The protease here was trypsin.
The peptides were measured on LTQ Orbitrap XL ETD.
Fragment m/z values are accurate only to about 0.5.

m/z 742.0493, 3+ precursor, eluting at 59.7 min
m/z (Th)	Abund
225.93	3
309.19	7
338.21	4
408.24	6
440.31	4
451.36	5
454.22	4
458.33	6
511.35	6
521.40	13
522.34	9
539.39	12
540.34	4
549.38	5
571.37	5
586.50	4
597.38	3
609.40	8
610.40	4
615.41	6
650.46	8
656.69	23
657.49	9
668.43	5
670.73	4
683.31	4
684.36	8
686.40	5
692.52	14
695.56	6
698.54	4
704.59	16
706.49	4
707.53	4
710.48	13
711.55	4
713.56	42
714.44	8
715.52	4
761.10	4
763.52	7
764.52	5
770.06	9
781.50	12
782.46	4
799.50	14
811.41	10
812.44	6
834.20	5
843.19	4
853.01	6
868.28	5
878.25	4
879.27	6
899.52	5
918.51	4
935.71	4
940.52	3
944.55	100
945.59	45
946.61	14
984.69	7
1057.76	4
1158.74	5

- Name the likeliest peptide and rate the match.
  EQLTLTLPGTETETTSAIYR
Confidence: near certain
Also possible: none

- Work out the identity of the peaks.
  338.21: y2 | 451.36: y3 | 454.22: b4-H2O | 521.40: y9++ | 522.34: y4 | 609.40: y5 | 610.40: y5 isotope | 668.43: b6-H2O | 686.40: b6 | 704.59: y13-H2O++ | 710.48: y6 | 711.55: y6 isotope | 713.56: y13++ | 770.06: y14++ | 781.50: b7-H2O | 799.50: b7 | 811.41: y7 | 812.44: y7 isotope | 940.52: y8

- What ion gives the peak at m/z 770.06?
  m/z 770.06 is identified as y14++, representing the last 14 residues (LPGTETETTSAIYR), charge 2+.

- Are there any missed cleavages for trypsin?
  The peptide contains none.